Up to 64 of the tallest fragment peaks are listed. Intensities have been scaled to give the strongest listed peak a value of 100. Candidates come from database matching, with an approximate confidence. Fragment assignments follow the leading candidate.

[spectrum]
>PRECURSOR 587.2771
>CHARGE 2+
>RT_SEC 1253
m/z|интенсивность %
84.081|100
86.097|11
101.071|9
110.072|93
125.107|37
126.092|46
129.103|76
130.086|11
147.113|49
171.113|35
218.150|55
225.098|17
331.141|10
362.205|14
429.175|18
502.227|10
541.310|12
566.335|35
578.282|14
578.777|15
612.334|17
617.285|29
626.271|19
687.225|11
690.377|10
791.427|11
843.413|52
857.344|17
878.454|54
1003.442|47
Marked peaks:
84.081,K-NH3 immonium
110.072,H immonium
129.103,y1-H2O
130.086,y1-NH3
147.113,y1
171.113,b1
218.150,y2
225.098,SH internal
331.141,b2
429.175,b7(2+)
502.227,y9(2+)
541.310,y5
578.282,precursor-H2O(2+)
843.413,y8
857.344,b7
1003.442,y9
Leading candidate: [Acetyl]-KC[Carbamidomethyl]AC[Carbamidomethyl]ASHVAK (0.90)
Mods: acetylation on the N-terminus, carbamidomethylation on C2 and carbamidomethylation on C4
Elemental formula: C47H80N16O15S2
Precursor error: -2.9 ppm
Matched intensity: 66%
From protein: Drebrin (Dbn1, Q9QXS6)
Protein positions: 95-104
Order not shown by the fragments: A3-A5, S6-H7

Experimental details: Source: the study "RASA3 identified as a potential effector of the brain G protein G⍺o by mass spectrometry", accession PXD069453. The biological source of the sample is Mus musculus. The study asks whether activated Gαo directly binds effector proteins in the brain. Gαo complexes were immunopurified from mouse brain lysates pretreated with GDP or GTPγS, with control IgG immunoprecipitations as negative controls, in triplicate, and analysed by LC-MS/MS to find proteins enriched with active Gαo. Sample conditions: material: whole brain lysate immunoprecipitate; treatment: control IgG IP; extract: gel plug in-gel tryptic digest. Digest: trypsin. MS instrument: Q Exactive Plus.